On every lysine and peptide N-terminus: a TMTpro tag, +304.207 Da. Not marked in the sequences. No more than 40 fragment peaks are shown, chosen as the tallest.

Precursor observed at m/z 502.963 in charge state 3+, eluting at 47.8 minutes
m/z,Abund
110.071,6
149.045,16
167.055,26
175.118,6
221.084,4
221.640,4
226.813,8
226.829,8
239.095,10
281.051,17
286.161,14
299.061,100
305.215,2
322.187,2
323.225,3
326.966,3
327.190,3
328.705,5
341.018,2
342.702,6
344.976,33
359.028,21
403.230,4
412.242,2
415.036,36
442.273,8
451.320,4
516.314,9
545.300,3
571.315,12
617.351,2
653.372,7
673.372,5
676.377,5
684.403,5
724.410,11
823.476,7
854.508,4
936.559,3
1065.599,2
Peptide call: HEIVAHLVER
Reliability: very high
PTMs: only the fixed ones | Molecular formula: C61[13C]7H112N18[15N]2O18 | Calculated monoisotopic mass: 1505.8639 Da | Intensity explained: 27% | Cleavages seen: 8 of 9 | Neutral mass: 1505.867 Da | Stretches of unproven order: V8-E9
Peak labels: {"110.071": "imm. H", "175.118": "y1", "221.640": "b1(2+)", "286.161": "b2(2+)", "305.215": "tag ion", "322.187": "internal AHL", "327.190": "y5(2+)", "342.702": "b3(2+)", "403.230": "y3", "412.242": "y7(2+)", "442.273": "b1", "516.314": "y4", "571.315": "b2", "653.372": "y5", "684.403": "b3", "724.410": "y6", "823.476": "y7", "854.508": "b5", "936.559": "y8", "1065.599": "y9"}

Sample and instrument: The sample was digested using trypsin. Instrument for these spectra: Orbitrap Fusion Lumos.